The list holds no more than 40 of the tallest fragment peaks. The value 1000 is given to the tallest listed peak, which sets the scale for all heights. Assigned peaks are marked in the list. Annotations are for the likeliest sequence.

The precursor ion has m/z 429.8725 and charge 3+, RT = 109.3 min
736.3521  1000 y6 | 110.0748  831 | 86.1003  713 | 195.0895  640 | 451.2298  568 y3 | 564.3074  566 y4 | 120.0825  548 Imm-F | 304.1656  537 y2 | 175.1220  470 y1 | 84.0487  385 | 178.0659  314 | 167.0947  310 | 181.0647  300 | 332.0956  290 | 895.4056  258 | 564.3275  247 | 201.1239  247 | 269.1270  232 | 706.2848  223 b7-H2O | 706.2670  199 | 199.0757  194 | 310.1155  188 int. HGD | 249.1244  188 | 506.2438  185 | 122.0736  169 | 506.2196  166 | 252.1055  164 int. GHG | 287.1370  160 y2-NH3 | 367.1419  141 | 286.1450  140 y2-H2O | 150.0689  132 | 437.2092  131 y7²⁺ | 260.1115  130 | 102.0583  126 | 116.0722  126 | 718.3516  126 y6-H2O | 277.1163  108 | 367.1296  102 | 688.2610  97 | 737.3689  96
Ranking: {"EDLGHGDLFER": "99%"}
Chemical formula: C55H82N16O20; Monoisotopic mass: 1286.5891 Da; Mass error: +5.1 ppm; Share of listed intensity explained: 41%; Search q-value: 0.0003; Species: Helicobacter pylori; Neutral mass: 1286.596 Da; Residues the ladder does not order: E1-G4, G6-D7

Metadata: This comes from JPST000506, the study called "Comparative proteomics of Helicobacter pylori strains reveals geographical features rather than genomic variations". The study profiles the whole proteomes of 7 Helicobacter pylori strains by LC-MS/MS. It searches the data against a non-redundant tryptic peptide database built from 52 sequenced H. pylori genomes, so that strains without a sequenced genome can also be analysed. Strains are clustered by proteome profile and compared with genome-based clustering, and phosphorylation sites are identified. The sample: organism: Helicobacter pylori. The digesting enzyme was trypsin.